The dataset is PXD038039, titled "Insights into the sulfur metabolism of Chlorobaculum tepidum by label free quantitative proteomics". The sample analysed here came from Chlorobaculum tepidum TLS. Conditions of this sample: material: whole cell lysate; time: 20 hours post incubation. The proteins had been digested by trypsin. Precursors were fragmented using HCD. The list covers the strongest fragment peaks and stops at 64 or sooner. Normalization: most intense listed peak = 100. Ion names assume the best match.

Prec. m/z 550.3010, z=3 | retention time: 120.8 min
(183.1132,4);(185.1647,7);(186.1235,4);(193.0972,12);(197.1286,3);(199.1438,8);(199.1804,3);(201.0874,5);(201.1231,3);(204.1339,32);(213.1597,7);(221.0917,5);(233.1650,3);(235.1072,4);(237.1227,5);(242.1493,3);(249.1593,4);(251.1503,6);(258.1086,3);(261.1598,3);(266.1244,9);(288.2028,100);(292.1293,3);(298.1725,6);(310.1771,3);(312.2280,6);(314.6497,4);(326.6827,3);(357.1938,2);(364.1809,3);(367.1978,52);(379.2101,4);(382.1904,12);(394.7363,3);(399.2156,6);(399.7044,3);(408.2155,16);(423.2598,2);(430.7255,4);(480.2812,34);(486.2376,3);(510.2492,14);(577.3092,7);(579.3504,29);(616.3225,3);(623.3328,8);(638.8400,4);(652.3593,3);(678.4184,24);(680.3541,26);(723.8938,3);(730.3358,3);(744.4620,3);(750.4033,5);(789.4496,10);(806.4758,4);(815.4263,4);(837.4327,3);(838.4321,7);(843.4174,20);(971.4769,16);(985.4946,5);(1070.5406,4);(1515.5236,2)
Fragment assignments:
ion	m/z
y2 +GK	204.1339
y3 +Y	367.1978
y4 +I	480.2812
y5 +V	579.3504
y6 +V	678.4184
y7 +Q	806.4758
b3 +MLH	382.1904
b4 +Q	510.2492
b5 +L	623.3328
b6 +G	680.3541
b7 +Y	843.4174
b8 +Q	971.4769
b8^2+	486.2376
b9 +V	1070.5406
y2-H2O	186.1235
y7-NH3	789.4496
b3-H2O	364.1809
a6	652.3593
a7	815.4263
int(VI-CO)	185.1647
int(GY-CO)	193.0972
int(VV)	199.1438
int(VI)	213.1597
int(GY)	221.0917
int(QL)	242.1493
int(LH)	251.1503
int(HQ)	266.1244
int(YQ)	292.1293
int(VVI)	312.2280
int(LHQ)	379.2101
Likeliest peptide: MLHQLGYQVVIYGK
Match confidence: 0.99
Other contenders: none
Modified residues: none; From protein: 4-hydroxy-3-methylbut-2-enyl diphosphate reductase (ispH, Q8KFN9); Residues: 109-122